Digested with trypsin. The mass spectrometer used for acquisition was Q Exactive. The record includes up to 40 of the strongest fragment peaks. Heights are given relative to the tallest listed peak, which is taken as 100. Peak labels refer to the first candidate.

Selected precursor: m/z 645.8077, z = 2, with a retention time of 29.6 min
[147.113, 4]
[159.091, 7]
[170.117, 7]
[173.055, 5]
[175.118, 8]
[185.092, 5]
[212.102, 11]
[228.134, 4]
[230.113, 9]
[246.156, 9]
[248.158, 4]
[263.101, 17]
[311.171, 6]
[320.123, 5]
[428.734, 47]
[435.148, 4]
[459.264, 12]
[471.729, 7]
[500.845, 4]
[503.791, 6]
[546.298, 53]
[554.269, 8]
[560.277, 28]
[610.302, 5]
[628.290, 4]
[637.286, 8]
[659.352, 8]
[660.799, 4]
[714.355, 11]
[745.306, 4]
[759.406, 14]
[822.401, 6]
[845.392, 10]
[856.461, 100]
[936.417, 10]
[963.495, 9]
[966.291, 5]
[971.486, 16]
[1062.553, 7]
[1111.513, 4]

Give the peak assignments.
y1+ at 175.118, y2+ at 246.156, y5+ at 459.264, y6+ at 546.298, y8+ at 759.406, y9+ at 856.461, y9++ at 428.734, y10+ at 971.486, b2+ at 173.055, b3+ at 320.123, b4+ at 435.148, b7+ at 745.306, p-NH3++ at 637.286, internal-PN at 212.102, internal-GVA at 228.134, internal-DF at 263.101, internal-PNV at 311.171

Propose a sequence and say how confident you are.
GDFDPNVSGGVAR
Certainty: 0.99

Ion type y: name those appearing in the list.
y1, y2, y5, y6, y8, y9 and y10.